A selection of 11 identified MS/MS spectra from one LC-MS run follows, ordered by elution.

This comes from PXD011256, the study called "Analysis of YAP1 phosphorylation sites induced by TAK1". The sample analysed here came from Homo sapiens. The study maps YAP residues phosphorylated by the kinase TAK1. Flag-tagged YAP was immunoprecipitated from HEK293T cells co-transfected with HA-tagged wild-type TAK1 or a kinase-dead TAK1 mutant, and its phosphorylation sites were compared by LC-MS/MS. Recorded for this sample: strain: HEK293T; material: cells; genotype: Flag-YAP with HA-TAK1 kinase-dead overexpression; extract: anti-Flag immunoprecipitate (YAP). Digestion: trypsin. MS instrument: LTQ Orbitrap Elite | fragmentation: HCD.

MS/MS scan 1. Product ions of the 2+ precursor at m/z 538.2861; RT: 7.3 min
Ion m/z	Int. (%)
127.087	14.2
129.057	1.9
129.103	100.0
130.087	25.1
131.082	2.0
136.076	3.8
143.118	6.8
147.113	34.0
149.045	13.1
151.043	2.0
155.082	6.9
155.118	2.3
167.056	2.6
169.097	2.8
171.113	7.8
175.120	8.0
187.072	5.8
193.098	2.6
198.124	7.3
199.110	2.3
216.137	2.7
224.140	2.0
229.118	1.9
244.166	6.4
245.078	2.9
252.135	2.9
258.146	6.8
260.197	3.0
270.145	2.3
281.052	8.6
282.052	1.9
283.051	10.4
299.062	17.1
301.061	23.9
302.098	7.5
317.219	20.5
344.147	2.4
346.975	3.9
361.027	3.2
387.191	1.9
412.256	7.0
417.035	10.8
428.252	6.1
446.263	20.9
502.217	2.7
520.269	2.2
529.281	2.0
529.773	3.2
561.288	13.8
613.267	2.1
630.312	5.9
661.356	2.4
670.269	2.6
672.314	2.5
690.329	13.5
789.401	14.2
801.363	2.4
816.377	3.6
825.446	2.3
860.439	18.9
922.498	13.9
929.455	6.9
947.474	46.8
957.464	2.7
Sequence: KSAVEDEGLK, near certain, 99%
Modifications: none
Formula: C45H78N12O18
Precursor error: +1.8 ppm
Matched intensity: 67%
Backbone bonds with an ion: 9 of 9
Species: Homo sapiens
Order taken from the database: none
Fragment annotation:
y1	147.113
y2	260.197
y3	317.219
y4	446.263
y5	561.288
y6	690.329
y7	789.401
y8	860.439
y9	947.474
b2	216.137
b5++	258.146
b6	630.312
b8	816.377
b9	929.455
y1-H2O	129.103
y1-NH3	130.087
y4-H2O	428.252
b2-H2O	198.124
b2-NH3	199.110
b3-NH3	270.145
precursor-H2O++	529.281
precursor-NH3++	529.773
int. AV-CO	143.118
int. AV	171.113
int. EG	187.072
int. VE	229.118
int. ED	245.078
int. DEG	302.098
int. VED	344.147
int. SAVE	387.191

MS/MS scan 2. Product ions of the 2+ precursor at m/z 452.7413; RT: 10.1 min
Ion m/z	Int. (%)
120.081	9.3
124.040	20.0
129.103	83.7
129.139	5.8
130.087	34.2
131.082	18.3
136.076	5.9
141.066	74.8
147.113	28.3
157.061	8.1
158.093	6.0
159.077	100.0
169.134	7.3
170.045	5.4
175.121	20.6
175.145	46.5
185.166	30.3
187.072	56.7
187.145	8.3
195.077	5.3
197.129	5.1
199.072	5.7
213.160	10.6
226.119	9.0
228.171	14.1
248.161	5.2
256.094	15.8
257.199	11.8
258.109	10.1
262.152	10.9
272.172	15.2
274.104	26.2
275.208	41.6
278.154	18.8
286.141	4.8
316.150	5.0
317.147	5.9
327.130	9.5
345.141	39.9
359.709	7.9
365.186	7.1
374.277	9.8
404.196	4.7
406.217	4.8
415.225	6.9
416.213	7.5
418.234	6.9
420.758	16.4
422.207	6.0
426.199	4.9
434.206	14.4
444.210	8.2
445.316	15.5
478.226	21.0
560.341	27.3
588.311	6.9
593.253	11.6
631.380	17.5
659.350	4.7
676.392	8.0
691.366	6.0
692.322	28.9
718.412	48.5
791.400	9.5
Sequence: GESADAVKK, near certain, 99%
Modifications: none
Formula: C37H65N11O15
Precursor error: +2.1 ppm
Matched intensity: 54%
Backbone bonds with an ion: 7 of 8
Species: Homo sapiens
Order taken from the database: G1-E2
Fragment annotation:
y1	147.113
y2	275.208
y3	374.277
y4	445.316
y5	560.341
y6	631.380
y7	718.412
y7++	359.709
b2	187.072
b3	274.104
b4	345.141
y1-H2O	129.103
y1-NH3	130.087
y2-H2O	257.199
y8-H2O++	415.225
b3-H2O	256.094
b4-H2O	327.130
a2	159.077
a4	317.147
int. VK	228.171
int. ADA	258.109
int. DAV	286.141

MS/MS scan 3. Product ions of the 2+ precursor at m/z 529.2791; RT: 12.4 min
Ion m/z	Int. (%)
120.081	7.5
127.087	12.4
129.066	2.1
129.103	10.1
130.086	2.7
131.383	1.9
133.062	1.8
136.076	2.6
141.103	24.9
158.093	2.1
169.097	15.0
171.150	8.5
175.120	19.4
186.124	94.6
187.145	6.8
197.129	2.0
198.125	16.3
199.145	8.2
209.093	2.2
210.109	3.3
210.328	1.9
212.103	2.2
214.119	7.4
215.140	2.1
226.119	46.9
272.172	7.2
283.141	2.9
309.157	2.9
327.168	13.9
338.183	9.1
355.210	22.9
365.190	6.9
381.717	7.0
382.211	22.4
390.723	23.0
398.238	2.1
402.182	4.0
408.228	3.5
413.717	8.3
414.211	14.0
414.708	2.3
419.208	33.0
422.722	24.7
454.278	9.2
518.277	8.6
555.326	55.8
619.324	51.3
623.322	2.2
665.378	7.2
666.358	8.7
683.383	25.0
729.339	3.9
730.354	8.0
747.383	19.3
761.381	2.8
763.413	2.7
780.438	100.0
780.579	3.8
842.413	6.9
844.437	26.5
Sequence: NVPQTVPM[+15.9949]R, very likely, 95%
Modifications: oxidation on M8
Formula: C44H76N14O14S
Precursor error: +4.8 ppm
Matched intensity: 68%
Backbone bonds with an ion: 6 of 8
Species: Homo sapiens
Order taken from the database: N1-V2, P7-M8
Fragment annotation:
y1	175.120
y3	419.208
y4	518.277
y5	619.324
y6	747.383
y7	844.437
y7++	422.722
b2	214.119
y1-NH3	158.093
y3-CH4SO	355.210
y3-NH3	402.182
y4-CH4SO	454.278
y5-CH4SO	555.326
y6-CH4SO	683.383
y6-NH3	730.354
y6-H2O++	365.190
y7-CH4SO	780.438
y7-CH4SO++	390.723
y7-H2O++	413.717
y7-NH3++	414.211
a2	186.124
int. PQT-H2O	309.157
int. PQT	327.168

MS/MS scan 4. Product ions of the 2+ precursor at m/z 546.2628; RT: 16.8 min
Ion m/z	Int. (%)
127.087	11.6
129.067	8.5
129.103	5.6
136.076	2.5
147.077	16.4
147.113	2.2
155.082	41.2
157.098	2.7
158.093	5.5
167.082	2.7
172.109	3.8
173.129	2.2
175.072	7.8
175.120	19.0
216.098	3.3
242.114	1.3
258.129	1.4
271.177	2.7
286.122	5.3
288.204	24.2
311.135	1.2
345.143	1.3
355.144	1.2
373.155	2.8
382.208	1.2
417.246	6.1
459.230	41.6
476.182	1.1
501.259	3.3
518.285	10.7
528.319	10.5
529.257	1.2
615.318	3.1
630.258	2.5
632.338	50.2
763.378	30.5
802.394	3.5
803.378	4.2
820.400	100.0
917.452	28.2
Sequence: SSPGMSQELR, near certain, 99%
Modifications: none
Formula: C43H74N14O17S
Precursor error: +3.1 ppm
Matched intensity: 87%
Backbone bonds with an ion: 7 of 9
Species: Homo sapiens
Order taken from the database: S6-Q7
Fragment annotation:
y1	175.120
y2	288.204
y3	417.246
y5	632.338
y6	763.378
y7	820.400
y8	917.452
y8++	459.230
b2	175.072
y1-NH3	158.093
y2-NH3	271.177
y7-H2O	802.394
y7-NH3	803.378
b4-H2O	311.135
a2	147.077
int. PG-CO	127.087
int. PG	155.082
int. SQ	216.098
int. SPG	242.114
int. PGM	286.122
int. SQE	345.143
int. SPGM	373.155
int. MSQE	476.182
int. PGMSQE	630.258

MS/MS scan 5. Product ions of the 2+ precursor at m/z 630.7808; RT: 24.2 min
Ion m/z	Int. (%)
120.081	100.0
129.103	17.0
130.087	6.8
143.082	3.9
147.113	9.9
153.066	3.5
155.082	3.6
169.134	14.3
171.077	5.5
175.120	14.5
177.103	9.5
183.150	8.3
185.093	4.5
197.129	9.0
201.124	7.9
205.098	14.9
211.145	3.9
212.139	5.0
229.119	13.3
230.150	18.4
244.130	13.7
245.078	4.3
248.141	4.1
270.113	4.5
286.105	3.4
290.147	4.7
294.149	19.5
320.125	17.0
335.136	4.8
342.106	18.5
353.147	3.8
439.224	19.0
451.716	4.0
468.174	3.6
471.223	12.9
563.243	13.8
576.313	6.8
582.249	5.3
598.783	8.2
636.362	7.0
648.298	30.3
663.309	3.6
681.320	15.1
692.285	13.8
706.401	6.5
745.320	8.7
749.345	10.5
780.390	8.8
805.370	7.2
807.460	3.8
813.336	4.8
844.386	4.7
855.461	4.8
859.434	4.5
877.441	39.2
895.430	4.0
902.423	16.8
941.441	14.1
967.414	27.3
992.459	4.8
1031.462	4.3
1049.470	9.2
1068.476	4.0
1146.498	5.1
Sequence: FGDPVVQSDM[+15.9949]K with a sodium ion in place of a proton (+21.982 Da) (unlocalised), very likely, 90%
Species: Homo sapiens
Fragment annotation:
y1	147.113
y2	294.149
y6	745.320
y7	844.386
y8	941.441
y8++	471.223
b2	205.098
b3	320.125
b9	967.414
y1-H2O	129.103
y1-NH3	130.087
y2-CH4SO	230.150
y5-CH4SO	582.249
y6-CH4SO	681.320
y7-CH4SO	780.390
y8-CH4SO	877.441
y8-CH4SO++	439.224
a2	177.103
precursor-CH4SO++	598.783
int. PVVQSD[+21.9819]	648.298
imm. F	120.081

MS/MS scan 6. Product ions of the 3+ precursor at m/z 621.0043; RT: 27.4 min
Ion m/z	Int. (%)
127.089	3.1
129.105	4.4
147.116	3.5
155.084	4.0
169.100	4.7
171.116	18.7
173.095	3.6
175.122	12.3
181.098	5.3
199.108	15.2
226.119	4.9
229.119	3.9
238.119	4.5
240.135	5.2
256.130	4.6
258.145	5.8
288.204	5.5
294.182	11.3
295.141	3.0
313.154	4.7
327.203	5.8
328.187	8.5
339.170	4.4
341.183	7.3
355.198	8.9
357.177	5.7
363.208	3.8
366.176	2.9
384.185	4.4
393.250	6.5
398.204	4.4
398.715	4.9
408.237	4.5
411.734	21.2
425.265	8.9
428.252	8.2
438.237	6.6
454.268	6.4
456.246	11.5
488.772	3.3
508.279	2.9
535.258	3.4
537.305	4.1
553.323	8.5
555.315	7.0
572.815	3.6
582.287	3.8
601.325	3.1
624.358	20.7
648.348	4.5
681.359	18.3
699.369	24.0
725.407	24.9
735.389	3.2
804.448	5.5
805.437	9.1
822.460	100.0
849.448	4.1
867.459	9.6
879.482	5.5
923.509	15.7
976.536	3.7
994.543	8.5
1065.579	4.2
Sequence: TPTGVVSGPAATPTAQHLR, near certain, 98%
Modifications: none
Formula: C80H133N25O26
Precursor error: +3.1 ppm
Matched intensity: 83%
Backbone bonds with an ion: 15 of 18
Species: Homo sapiens
Order taken from the database: T1-P2, T3-G4, S7-G8
Fragment annotation:
y1	175.122
y2	288.204
y3	425.265
y4	553.323
y5	624.358
y6	725.407
y6++	363.208
y7	822.460
y7++	411.734
y8	923.509
y9	994.543
y10	1065.579
b2	199.108
b4	357.177
b5	456.246
b6	555.315
b8	699.369
b10	867.459
y3-NH3	408.237
y7-H2O	804.448
y7-NH3	805.437
y9-H2O	976.536
y9-H2O++	488.772
y11-H2O++	572.815
y12-H2O++	601.325
b2-H2O	181.098
b4-H2O	339.170
b5-H2O	438.237
b6-H2O	537.305
b8-H2O	681.359
b10-H2O	849.448
a2	171.116
a5	428.252
int. GPA	226.119
int. PTG-H2O	238.119
int. PAA	240.135
int. PTG	256.130
int. TGV	258.145
int. VSGP	341.183
int. PTGV	355.198
int. PTAQ	398.204
int. PTGVV	454.268
int. PTAQHL	648.348

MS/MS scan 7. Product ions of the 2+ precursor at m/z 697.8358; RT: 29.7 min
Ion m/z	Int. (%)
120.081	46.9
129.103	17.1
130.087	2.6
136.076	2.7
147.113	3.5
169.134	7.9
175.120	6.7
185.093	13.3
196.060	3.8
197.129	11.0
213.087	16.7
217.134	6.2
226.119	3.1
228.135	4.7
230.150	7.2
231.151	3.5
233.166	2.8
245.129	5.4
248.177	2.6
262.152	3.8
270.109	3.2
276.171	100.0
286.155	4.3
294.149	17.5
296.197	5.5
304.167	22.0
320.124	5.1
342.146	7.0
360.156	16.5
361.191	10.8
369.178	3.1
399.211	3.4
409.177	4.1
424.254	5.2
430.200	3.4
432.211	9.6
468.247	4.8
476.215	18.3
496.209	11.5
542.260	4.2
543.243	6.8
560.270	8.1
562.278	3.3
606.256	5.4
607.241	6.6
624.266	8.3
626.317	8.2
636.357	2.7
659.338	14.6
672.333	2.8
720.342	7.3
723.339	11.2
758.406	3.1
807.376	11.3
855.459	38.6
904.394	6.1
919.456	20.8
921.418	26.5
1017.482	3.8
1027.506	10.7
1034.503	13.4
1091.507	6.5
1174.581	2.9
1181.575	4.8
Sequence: K[+27.9949]FGDPVVQSDM[+15.9949]K, very likely, 90%
Modifications: formylation on K1 and oxidation on M11
Formula: C60H95N15O21S
Precursor error: +1.6 ppm
Matched intensity: 76%
Backbone bonds with an ion: 9 of 11
Species: Homo sapiens
Order taken from the database: K1-F2, P5-V6
Fragment annotation:
y1	147.113
y2	294.149
y3	409.177
y4	496.209
y5	624.266
y6	723.339
y8	919.456
y10	1091.507
b2	304.167
b3	361.191
b4	476.215
b6	672.333
y1-NH3	130.087
y2-CH4SO	230.150
y4-CH4SO	432.211
y5-CH4SO	560.270
y5-H2O	606.256
y5-NH3	607.241
y6-CH4SO	659.338
y7-CH4SO	758.406
y8-CH4SO	855.459
y10-CH4SO	1027.506
y11-CH4SO	1174.581
b2-H2O	286.155
b10-H2O++	542.260
a1	129.103
a2	276.171
int. PV-CO	169.134
int. DP-CO	185.093
int. PV	197.129
int. DP	213.087
int. VQ	228.135
int. GDP	270.109
int. PVV	296.197
int. FGD	320.124
int. GDPV	369.178
int. PVVQ	424.254
int. PVVQSD	626.317
imm. F	120.081

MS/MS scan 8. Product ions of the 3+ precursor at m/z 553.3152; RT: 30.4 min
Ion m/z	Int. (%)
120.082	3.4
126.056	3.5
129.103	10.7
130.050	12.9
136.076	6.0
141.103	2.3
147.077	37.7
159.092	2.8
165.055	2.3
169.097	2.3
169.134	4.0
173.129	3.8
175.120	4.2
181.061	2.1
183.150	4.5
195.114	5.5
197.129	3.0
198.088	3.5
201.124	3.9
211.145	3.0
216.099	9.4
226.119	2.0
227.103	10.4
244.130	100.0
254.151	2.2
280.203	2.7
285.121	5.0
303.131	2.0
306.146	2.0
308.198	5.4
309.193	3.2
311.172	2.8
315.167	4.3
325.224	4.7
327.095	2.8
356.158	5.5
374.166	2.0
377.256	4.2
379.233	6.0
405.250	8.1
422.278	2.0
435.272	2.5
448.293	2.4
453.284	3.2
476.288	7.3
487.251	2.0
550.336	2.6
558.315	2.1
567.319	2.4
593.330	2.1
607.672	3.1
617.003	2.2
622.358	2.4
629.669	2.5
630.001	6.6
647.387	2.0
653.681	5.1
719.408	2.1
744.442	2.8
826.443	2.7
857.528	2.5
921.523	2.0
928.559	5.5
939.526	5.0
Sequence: ISQSAPVKQPPPLAPQ, near certain, 99%
Modifications: none
Formula: C75H124N20O22
Precursor error: +2.3 ppm
Matched intensity: 74%
Backbone bonds with an ion: 8 of 15
Species: Homo sapiens
Order taken from the database: I1-S2, Q3-A5, P6-Q9, P12-L13
Fragment annotation:
y1	147.077
y2	244.130
y3	315.167
y6	622.358
y7	719.408
b2	201.124
b5	487.251
b9	939.526
b11++	567.319
y1-NH3	130.050
y2-H2O	226.119
y2-NH3	227.103
b3-H2O	311.172
b9-H2O	921.523
b11-H2O++	558.315
a2	173.129
int. AP-CO	141.103
int. AP	169.097
int. PV-CO	169.134
int. PL-CO	183.150
int. PP	195.114
int. PV	197.129
int. SQ-H2O	198.088
int. PL	211.145
int. SQ	216.099
int. SQS-H2O	285.121
int. SQS	303.131
int. PPL	308.198
int. PVK	325.224
int. SQSA	374.166
int. PPLA	379.233
int. PPPL	405.250
int. PVKQ	453.284
int. PPPLA	476.288
int. PVKQP	550.336
int. PVKQPP	647.387

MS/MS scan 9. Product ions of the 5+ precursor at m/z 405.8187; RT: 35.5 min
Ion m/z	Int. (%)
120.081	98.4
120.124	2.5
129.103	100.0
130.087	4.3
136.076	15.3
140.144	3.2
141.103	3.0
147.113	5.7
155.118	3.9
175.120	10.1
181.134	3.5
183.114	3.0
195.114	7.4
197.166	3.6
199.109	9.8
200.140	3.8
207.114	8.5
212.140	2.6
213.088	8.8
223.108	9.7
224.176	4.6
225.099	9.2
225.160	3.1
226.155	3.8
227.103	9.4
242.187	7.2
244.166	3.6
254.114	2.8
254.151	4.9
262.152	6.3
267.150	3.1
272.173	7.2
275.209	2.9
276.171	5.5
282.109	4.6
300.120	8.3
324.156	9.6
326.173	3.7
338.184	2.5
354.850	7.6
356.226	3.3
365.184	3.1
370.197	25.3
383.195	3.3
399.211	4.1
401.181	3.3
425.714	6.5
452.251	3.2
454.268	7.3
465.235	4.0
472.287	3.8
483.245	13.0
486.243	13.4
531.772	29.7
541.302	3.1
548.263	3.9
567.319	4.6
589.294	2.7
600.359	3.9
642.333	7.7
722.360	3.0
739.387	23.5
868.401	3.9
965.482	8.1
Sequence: KLPDSFFKPPEPK[+27.9949]SHSR, very likely, 90%
Modifications: formylation on K13
Formula: C93H141N25O26
Precursor error: +4.5 ppm
Matched intensity: 62%
Backbone bonds with an ion: 11 of 16
Species: Homo sapiens
Order taken from the database: K1-L2, P3-D4, F6-K8, P10-E11
Fragment annotation:
y1	175.120
y2	262.152
y3	399.211
y4	486.243
y5	642.333
y6	739.387
y6++	370.197
y8	965.482
y8++	483.245
y9++	531.772
y9+++	354.850
b2	242.187
b4	454.268
b5	541.302
y6-NH3	722.360
y7-H2O++	425.714
b2-H2O	224.176
b2-NH3	225.160
int. PP	195.114
int. PE-CO	199.109
int. PD	213.088
int. SH	225.099
int. KP	226.155
int. PE	227.103
int. PK[+27.9949]	254.151
int. FK	276.171
int. PDS-H2O	282.109
int. PDS	300.120
int. PPE	324.156
int. LPD	326.173
int. EPK[+27.9949]-H2O	365.184
int. EPK[+27.9949]	383.195
int. KPPE	452.251
imm. F	120.081

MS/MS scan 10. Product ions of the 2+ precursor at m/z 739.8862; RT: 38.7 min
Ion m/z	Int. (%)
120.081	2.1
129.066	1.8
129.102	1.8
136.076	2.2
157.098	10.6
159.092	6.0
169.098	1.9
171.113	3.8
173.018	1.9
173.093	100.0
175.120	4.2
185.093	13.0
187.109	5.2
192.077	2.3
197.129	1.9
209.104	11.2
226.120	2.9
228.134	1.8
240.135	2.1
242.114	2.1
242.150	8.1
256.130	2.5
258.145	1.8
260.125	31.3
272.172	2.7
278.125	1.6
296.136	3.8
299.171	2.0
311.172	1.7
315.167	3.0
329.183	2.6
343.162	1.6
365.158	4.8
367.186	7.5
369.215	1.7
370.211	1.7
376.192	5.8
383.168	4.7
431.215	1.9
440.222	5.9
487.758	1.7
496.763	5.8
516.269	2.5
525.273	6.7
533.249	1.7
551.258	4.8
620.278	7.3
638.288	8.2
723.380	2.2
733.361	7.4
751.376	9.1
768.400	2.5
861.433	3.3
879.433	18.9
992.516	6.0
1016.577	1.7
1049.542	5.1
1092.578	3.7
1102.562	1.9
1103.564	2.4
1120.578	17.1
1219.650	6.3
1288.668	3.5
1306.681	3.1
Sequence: AHSSPASLQLGAVSPG, near certain, 99%
Modifications: none
Formula: C63H103N19O22
Precursor error: +3.6 ppm
Matched intensity: 91%
Backbone bonds with an ion: 12 of 15
Species: Homo sapiens
Order taken from the database: A1-H2, P5-A6, P15-G16
Fragment annotation:
y2	173.093
y3	260.125
b2	209.104
b3	296.136
b4	383.168
b6	551.258
b7	638.288
b8	751.376
b8++	376.192
b9	879.433
b9++	440.222
b10	992.516
b10++	496.763
b11	1049.542
b11++	525.273
b12	1120.578
b13	1219.650
b14	1306.681
y3-H2O	242.114
b3-H2O	278.125
b4-H2O	365.158
b6-H2O	533.249
b7-H2O	620.278
b8-H2O	733.361
b8-H2O++	367.186
b9-H2O++	431.215
b10-H2O++	487.758
b11-H2O++	516.269
b12-H2O	1102.562
b14-H2O	1288.668
a8	723.380
a12	1092.578
int. GA	129.066
int. SP-CO	157.098
int. PA	169.098
int. LG	171.113
int. SP	185.093
int. VS	187.109
int. GAV	228.134
int. AVS-H2O	240.135
int. LQ	242.150
int. SPA	256.130
int. AVS	258.145
int. QLG	299.171
int. SLQ-H2O	311.172
int. GAVS	315.167
int. SLQ	329.183
int. SSPA	343.162
int. PASL	369.215
int. QLGA	370.211
b12-H2O iso1	1103.564

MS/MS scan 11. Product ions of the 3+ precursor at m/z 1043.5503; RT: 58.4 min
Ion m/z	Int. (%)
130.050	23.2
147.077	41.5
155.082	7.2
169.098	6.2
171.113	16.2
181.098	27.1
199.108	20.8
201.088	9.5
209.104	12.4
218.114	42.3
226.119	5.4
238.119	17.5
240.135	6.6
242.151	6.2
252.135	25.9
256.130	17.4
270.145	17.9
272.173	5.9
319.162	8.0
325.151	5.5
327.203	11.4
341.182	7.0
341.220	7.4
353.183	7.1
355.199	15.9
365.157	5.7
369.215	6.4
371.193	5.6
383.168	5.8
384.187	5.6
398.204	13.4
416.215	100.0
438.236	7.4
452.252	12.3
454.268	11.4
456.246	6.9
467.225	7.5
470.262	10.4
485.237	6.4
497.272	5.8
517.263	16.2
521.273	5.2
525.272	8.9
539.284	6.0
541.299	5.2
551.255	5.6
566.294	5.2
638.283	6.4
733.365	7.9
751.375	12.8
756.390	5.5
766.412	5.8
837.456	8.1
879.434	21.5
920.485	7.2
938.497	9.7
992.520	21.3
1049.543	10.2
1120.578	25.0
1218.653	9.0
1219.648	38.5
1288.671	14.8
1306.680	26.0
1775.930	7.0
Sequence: AHSSPASLQLGAVSPGTLTPTGVVSGPAATPTAQ, near certain, 99%
Modifications: none
Formula: C135H222N38O47
Precursor error: +4.5 ppm
Matched intensity: 86%
Backbone bonds with an ion: 17 of 33
Species: Homo sapiens
Order taken from the database: A1-H2, P5-A6, S7-L8, P15-T19, P20-G26, P27-A29
Fragment annotation:
y1	147.077
y2	218.114
y3	319.162
y4	416.215
y5	517.263
y8	756.390
b2	209.104
b4	383.168
b6	551.255
b8	751.375
b9	879.434
b10	992.520
b11	1049.543
b11++	525.272
b12	1120.578
b13	1219.648
b14	1306.680
b19	1775.930
y1-NH3	130.050
y2-NH3	201.088
y4-H2O	398.204
b4-H2O	365.157
b8-H2O	733.365
b14-H2O	1288.671
int. PG	155.082
int. PA	169.098
int. LG	171.113
int. TP-H2O	181.098
int. TP	199.108
int. GPA	226.119
int. SPA-H2O	238.119
int. PAA	240.135
int. LQ	242.151
int. ATP-H2O	252.135
int. SPA	256.130
int. ATP	270.145
int. VSPG	341.182
int. LGAV	341.220
int. AVSP	355.199
int. PASL	369.215
int. ATPT	371.193
int. PAATP	438.236
int. PTGVV	454.268
int. PGTLT	470.262
int. PASLQ	497.272
int. PAATPT	539.284
int. PTGVVS	541.299